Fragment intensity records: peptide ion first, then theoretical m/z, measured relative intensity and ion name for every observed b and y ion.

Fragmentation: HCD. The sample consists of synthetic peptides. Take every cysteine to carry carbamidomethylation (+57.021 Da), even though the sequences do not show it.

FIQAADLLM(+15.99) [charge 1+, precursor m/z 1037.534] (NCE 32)
166.053 38 y(1)
261.160 40 b(2)
279.137 60 y(2)
389.218 100 b(3)
392.221 9 y(3)
460.255 46 b(4)
507.248 4 y(4)
531.293 21 b(5)
578.285 3 y(5)
646.320 56 b(6)
649.323 2 y(6)
759.404 21 b(7)
777.381 2 y(7)
872.488 3 b(8)

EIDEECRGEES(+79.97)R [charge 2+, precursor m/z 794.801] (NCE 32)
175.119 60 y(1)
243.134 21 b(2)
342.117 21 y(2)
487.203 12 b(4)
616.246 67 b(5)
932.378 47 b(7)
1118.442 100 b(9)
1247.484 54 b(10)

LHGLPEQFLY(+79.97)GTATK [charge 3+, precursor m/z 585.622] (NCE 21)
147.113 3 y(1)
251.150 3 b(2)
324.179 14 b(6)^2
388.208 53 b(7)^2
417.194 68 y(7)^2
421.256 22 b(4)
461.743 74 b(8)^2
477.267 40 y(5)
490.728 80 y(8)^2
518.285 36 b(9)^2
554.757 12 y(9)^2
639.800 24 b(10)^2
647.351 25 b(6)
667.805 12 y(11)^2
668.310 4 b(11)^2
720.296 100 y(6)
775.410 69 b(7)
833.380 72 y(7)
922.478 51 b(8)
980.449 62 y(8)

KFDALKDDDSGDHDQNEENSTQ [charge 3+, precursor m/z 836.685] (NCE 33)
147.076 100 y(1)
248.124 46 y(2)
276.171 5 b(2)
335.156 4 y(3)
391.198 17 b(3)
449.199 2 y(4)
462.235 7 b(4)
467.237 2 b(8)^2
524.751 2 b(9)^2
575.319 15 b(5)
703.414 6 b(6)
707.284 1 y(6)
722.821 4 b(13)^2
780.334 14 b(14)^2
818.441 4 b(7)
844.363 9 b(15)^2
901.385 12 b(16)^2
933.468 4 b(8)
965.906 14 b(17)^2
1030.427 15 b(18)^2
1048.495 6 b(9)
1087.449 8 b(19)^2
1130.965 4 b(20)^2
1307.575 3 b(12)

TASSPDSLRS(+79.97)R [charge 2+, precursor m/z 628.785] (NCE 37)
173.092 100 b(2)
175.119 17 y(1)
260.124 28 b(3)
342.117 2 y(2)
347.156 5 b(4)
455.711 6 y(7)^2
499.227 2 y(8)^2
559.236 4 b(6)
698.335 26 y(5)
910.414 16 y(7)
915.453 5 b(9)
1084.478 7 y(9)